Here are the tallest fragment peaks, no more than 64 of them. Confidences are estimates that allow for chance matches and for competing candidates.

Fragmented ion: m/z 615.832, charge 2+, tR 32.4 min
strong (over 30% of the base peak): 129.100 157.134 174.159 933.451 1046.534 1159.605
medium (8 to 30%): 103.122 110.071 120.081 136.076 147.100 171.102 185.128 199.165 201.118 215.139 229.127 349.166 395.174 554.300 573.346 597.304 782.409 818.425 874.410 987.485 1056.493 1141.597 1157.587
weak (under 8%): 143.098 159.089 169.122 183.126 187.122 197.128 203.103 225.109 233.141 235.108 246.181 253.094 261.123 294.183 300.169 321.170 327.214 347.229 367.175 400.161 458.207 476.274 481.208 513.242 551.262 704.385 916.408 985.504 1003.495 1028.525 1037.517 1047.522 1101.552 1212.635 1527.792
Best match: ALLDNDLETVK, probability 0.99
Modifications: none; Chemical formula: C53H91N13O20; Calculated mass: 1229.6503 Da; Order not fixed by the main ion series: A1-L2, D6-L7, V10-K11
Peak identities: 246.181 (y2); 347.229 (y3); 476.274 (y4); 704.385 (y6); 818.425 (y7); 933.451 (y8); 1046.534 (y9); 185.128 (b2); 1028.525 (y9-H2O); 157.134 (a2)

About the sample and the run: Proteolysis was carried out with trypsin.